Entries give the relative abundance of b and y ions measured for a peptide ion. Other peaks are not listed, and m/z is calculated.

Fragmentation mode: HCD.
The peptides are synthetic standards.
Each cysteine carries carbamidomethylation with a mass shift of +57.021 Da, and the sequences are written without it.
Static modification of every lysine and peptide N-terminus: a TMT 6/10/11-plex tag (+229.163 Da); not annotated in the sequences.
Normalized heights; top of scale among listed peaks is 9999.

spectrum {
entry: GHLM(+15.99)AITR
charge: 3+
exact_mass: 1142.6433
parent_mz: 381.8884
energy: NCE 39
|Product m/z|Intensity|Annotation|
|-----|-----|-----|
|424.251|9999|b2|
|460.288|3401|y4|
|287.192|3100|b1|
|175.119|2199|y1|
|212.629|2099|b2++|
|276.167|1300|y2|
|389.251|1300|y3|
|269.171|900|b3++|
|342.689|900|b4++|
|537.335|600|b3|
|607.323|300|y5|
|378.207|200|b5++|
}

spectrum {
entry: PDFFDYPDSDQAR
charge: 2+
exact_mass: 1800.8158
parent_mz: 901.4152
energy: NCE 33
|Product m/z|Intensity|Annotation|
|-----|-----|-----|
|851.414|9999|b5|
|374.215|8998|y3|
|442.250|8998|b2|
|576.274|8900|y5|
|951.417|7299|y8|
|175.119|3000|y1|
|1014.477|2500|b6|
|589.318|1899|b3|
|1226.557|1899|b8|
|788.353|1700|y7|
|1360.580|1700|y11|
|736.387|1200|b4|
|1428.616|1100|b10|
|246.156|600|y2|
|1066.444|600|y9|
|1213.512|600|y10|
|489.242|400|y4|
|691.301|300|y6|
|1475.607|300|y12|
|1627.711|300|b12|
|1556.674|200|b11|
|1313.589|100|b9|
}

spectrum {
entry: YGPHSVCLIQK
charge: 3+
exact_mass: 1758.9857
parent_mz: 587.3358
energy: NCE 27
|Product m/z|Intensity|Annotation|
|-----|-----|-----|
|515.753|9999|b7++|
|504.334|9501|y2|
|572.295|6699|b8++|
|617.418|5898|y3|
|386.203|5200|b5++|
|376.276|5000|y1|
|890.533|3300|y5|
|435.737|3100|b6++|
|342.687|3000|b4++|
|730.502|2800|y4|
|628.837|2600|b9++|
|684.367|1200|b4|
|692.866|1100|b10++|
|870.467|800|b6|
|450.255|700|b2|
|771.399|700|b5|
|989.602|600|y6|
|309.213|500|y3++|
|445.770|500|y5++|
|1076.634|500|y7|
|547.308|400|b3|
}

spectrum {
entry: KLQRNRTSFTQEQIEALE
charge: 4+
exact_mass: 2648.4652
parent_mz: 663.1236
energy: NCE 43
|Product m/z|Intensity|Annotation|
|-----|-----|-----|
|650.042|9999|b12+++|
|692.729|8388|b13+++|
|148.060|6782|y1|
|261.145|3217|y2|
|974.560|2184|b12++|
|607.028|1954|b11+++|
|773.438|1494|b15+++|
|564.342|1149|b10+++|
|730.423|1149|b14+++|
|1038.589|1034|b13++|
|587.428|690|b1|
|910.039|690|b11++|
|414.789|575|b3++|
|294.218|460|b1++|
|549.861|345|b5++|
|846.009|345|b10++|
|350.760|230|b2++|
|492.840|230|b4++|
|530.660|230|b9+++|
|627.912|230|b6++|
|1159.653|230|b15++|
|332.182|115|y3|
|418.943|115|b6+++|
}

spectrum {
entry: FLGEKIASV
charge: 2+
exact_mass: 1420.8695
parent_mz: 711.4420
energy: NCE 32
|Product m/z|Intensity|Annotation|
|-----|-----|-----|
|609.387|9999|b7++|
|573.868|6899|b6++|
|652.903|6000|b8++|
|377.239|3999|b1|
|517.326|3100|b5++|
|490.323|2500|b2|
|932.561|2400|y7|
|1045.646|2300|y8|
|676.387|1600|b4|
|746.497|1600|y5|
|875.540|500|y6|
|547.344|400|b3|
|205.118|200|y2|
}

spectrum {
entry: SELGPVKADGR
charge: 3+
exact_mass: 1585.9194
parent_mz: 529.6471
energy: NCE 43
|Product m/z|Intensity|Annotation|
|-----|-----|-----|
|232.140|9999|y2|
|446.245|1999|b2|
|678.400|1600|b9++|
|616.350|1400|b4|
|175.119|1000|y1|
|317.202|700|b1|
|559.329|700|b3|
|571.348|500|y9++|
|585.368|500|b7++|
|514.806|400|y8++|
|706.911|400|b10++|
|486.295|300|y7++|
|347.167|200|y3|
|418.204|200|y4|
|620.887|200|b8++|
|635.869|200|y10++|
|812.472|200|b6|
|1028.605|200|y8|
|971.584|100|y7|
}

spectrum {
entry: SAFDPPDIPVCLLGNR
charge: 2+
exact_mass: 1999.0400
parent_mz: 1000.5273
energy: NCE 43
|Product m/z|Intensity|Annotation|
|-----|-----|-----|
|650.335|9999|b4|
|317.202|5297|b1|
|388.239|4899|b2|
|1041.587|3200|y9|
|535.308|2199|b3|
|1350.720|1999|y12|
|175.119|1600|y1|
|928.503|1400|y8|
|346.183|700|y3|
|459.267|700|y4|
|959.467|700|b7|
|572.352|600|y5|
|1156.614|500|y10|
|732.382|400|y6|
|289.162|300|y2|
|1253.667|300|y11|
|747.387|200|b5|
|831.451|200|y7|
|1072.551|200|b8|
|733.377|100|y13++|
}

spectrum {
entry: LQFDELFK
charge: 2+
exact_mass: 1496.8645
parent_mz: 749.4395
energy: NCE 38
|Product m/z|Intensity|Annotation|
|-----|-----|-----|
|343.254|9999|b1|
|376.276|9398|y1|
|733.408|9101|b4|
|471.313|7997|b2|
|523.344|6801|y2|
|862.451|6201|b5|
|765.471|5698|y4|
|636.428|4499|y3|
|975.535|4199|b6|
|1027.566|3100|y6|
|880.498|2700|y5|
|1155.625|2500|y7|
|618.381|1800|b3|
|1122.603|1800|b7|
}

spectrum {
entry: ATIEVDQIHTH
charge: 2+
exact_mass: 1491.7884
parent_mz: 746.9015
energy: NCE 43
|Product m/z|Intensity|Annotation|
|-----|-----|-----|
|858.477|9999|b6|
|644.382|9101|b4|
|986.536|5200|b7|
|156.077|5097|y1|
|402.255|3401|b2|
|515.339|3100|b3|
|743.450|2700|b5|
|301.207|1999|b1|
|257.124|1800|y2|
|1099.620|700|b8|
|394.183|500|y3|
}